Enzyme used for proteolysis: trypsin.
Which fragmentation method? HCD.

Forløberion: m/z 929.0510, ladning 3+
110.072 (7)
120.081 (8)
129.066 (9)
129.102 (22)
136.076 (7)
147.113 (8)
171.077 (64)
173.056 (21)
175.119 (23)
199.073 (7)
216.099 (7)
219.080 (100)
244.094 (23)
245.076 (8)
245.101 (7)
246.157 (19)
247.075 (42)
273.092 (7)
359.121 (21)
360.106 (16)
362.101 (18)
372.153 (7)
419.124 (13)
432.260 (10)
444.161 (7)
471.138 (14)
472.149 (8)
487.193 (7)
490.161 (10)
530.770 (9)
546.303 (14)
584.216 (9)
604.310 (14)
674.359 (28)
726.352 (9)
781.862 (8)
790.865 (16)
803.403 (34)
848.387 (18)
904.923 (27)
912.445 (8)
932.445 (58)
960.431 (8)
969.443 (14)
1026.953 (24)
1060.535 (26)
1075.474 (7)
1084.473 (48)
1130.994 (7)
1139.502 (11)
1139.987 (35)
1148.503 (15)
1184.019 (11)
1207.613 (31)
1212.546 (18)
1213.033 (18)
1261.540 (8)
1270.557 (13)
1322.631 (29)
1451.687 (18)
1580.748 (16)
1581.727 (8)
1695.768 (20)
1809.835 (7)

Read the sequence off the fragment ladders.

Charge 3+ and m/z 929.0510 put the neutral mass of the precursor at 2784.131 Da.

y-ion ladder, read starting at the C-terminus, from H2O plus a proton (19.018):
y1 175.119: +156.101 = R
y2 246.157: +71.038 = A
y4 432.260: +186.103 = a gap, perhaps S + V
y5 546.303: +114.043 = N
y6 674.359: +128.056 = Q
y7 803.403: +129.044 = E
y8 932.445: +129.042 = E
y9 1060.535: +128.090 = K
y10 1207.613: +147.078 = F
y11 1322.631: +115.018 = D
y12 1451.687: +129.056 = E
y13 1580.748: +129.061 = E
y14 1695.768: +115.020 = D
Intact peptide (MH+) less the final y ion: 1089.37 = an unresolved gap

b ions, from the N-terminus, starting at a proton (1.007):
b2 247.075: +246.068 = a gap, perhaps D + M
b3 362.101: +115.026 = D
b4 419.124: +57.023 = G
b5 490.161: +71.037 = A

Joining the ladders at b 490.161 and y 1695.768: 600.22 = an unresolved gap

So far the sequence reads [246.068 Da]DGA[600.22 Da]DEEDFKEEQN[186.103 Da]AR, with masses in place of the unread parts.

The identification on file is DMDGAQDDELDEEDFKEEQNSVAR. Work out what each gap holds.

246.068 Da is DM, whose residues add up to 246.067.
600.22 Da is QDDEL, whose residues add up to 600.239.
186.103 Da is SV, whose residues add up to 186.100.
Peptide mass: 2784.130 Da (calculated).

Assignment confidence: high, 99%
Labelled peaks: {"219.080": "a2", "932.445": "y8", "1084.473": "y18(2+)", "247.075": "b2", "1139.987": "y19-NH3(2+)", "803.403": "y7", "1207.613": "y10", "1322.631": "y11", "674.359": "y6", "904.923": "y15(2+)", "1060.535": "y9", "1026.953": "y17(2+)", "175.119": "y1", "244.094": "internal QD", "173.056": "internal DG", "359.121": "internal QDD", "1695.768": "y14", "246.157": "y2", "362.101": "b3", "1212.546": "y21(2+)", "1451.687": "y12", "848.387": "y14(2+)", "790.865": "y13(2+)", "1580.748": "y13", "360.106": "internal DDE", "1148.503": "y19(2+)", "546.303": "y5", "969.443": "y16(2+)", "604.310": "y10(2+)", "419.124": "b4", "1139.502": "y19-H2O(2+)", "1184.019": "y20(2+)", "432.260": "y4", "490.161": "b5", "530.770": "y9(2+)", "726.352": "y12(2+)", "129.066": "internal GA", "245.076": "internal DE", "1261.540": "y22-NH3(2+)", "120.081": "imm. F", "472.149": "b5-H2O", "781.862": "y13-H2O(2+)", "960.431": "y16-H2O(2+)", "216.099": "internal QD-CO", "372.153": "internal EQN", "1075.474": "y18-H2O(2+)"}